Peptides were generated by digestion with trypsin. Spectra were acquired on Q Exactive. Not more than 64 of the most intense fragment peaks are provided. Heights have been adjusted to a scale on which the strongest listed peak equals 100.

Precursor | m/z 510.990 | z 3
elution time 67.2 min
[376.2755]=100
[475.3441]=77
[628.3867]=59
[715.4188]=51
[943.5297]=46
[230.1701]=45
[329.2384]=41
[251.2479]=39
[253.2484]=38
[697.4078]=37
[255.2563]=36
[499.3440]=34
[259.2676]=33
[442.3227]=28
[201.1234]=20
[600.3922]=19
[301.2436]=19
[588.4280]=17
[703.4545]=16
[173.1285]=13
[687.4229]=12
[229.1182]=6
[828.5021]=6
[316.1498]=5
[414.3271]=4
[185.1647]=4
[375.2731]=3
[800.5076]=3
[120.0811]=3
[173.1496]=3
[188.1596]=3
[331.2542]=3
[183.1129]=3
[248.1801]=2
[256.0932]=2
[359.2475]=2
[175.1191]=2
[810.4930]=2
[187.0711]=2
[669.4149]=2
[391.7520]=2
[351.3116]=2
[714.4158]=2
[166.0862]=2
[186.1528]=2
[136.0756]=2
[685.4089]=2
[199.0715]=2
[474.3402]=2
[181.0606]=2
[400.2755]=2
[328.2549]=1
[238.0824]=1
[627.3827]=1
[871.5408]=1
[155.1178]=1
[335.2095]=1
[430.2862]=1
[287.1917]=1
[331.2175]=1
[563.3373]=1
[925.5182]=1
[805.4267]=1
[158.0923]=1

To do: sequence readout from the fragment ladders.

The precursor sits at m/z 510.990 with charge 3+, so the neutral mass is 1529.948 Da.

Start at 19.018 (water plus a proton) and follow the y series from the C-terminus:
y1 376.2755: +357.2577 = K(+229.16)
y2 475.3441: +99.0686 = V
y3 588.4280: +113.0839 = L/I
y4 703.4545: +115.0265 = D
From the last y ion to the intact peptide (MH+): 827.50 = residues left unassigned

b series from the N-terminal end, starting value H+ (1.007):
b1 329.2384: +328.2311 = V with the terminal +229.16
b2 442.3227: +113.0843 = L/I
b3 499.3440: +57.0213 = G
b4 628.3867: +129.0427 = E
b5 715.4188: +87.0321 = S
b6 828.5021: +113.0833 = L/I
b7 943.5297: +115.0276 = D
Delta (MH+ - H2O - last b): 569.42 = residues left unassigned

Answer: the peptide is [TMT6plex]-VLGESLDLVK[TMT6plex], with calculated mass 1529.943 Da. The masses do not tell L from I, so that choice is not read from the ladders.

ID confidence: almost certain
Labelled peaks:
173.1285: internal SL-CO
183.1129: internal SL-H2O
187.0711: internal GE
201.1234: internal SL
229.1182: internal LD
230.1701: cleaved tag
301.2436: a(1)
316.1498: internal SLD
329.2384: b(1)
359.2475: y(1)-NH3
376.2755: y(1)
414.3271: a(2)
442.3227: b(2)
475.3441: y(2)
499.3440: b(3)
588.4280: y(3)
600.3922: a(4)
628.3867: b(4)
687.4229: a(5)
697.4078: b(5)-H2O
703.4545: y(4)
715.4188: b(5)
800.5076: a(6)
810.4930: b(6)-H2O
828.5021: b(6)
925.5182: b(7)-H2O
943.5297: b(7)